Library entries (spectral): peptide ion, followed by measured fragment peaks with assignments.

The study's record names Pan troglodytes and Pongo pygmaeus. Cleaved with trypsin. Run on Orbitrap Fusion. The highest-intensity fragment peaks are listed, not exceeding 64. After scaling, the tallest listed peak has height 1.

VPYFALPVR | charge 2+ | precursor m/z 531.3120
	120.082;0.06 imm F
	136.075;0.08 imm Y
	169.132;0.11 a(2)
	170.140;0.06
	175.123;0.14
	197.129;0.30 b(2)
	233.131;0.34
	261.125;0.36
	283.144;0.06
	307.142;0.06
	360.184;0.11
	371.242;0.20 y(3)
	408.197;0.28
	426.895;0.06
	468.309;0.06
	479.245;0.31
	484.323;0.06 y(4)
	485.325;0.08
	555.356;0.50 y(5)
	555.385;0.17
	565.338;0.09
	702.396;0.08
	702.426;1.00 y(6)
	702.454;0.31
	865.483;0.77 y(7)
	865.514;0.77
	962.539;0.27
	962.552;0.42 y(8)
	1061.633;0.29
Conf.: confident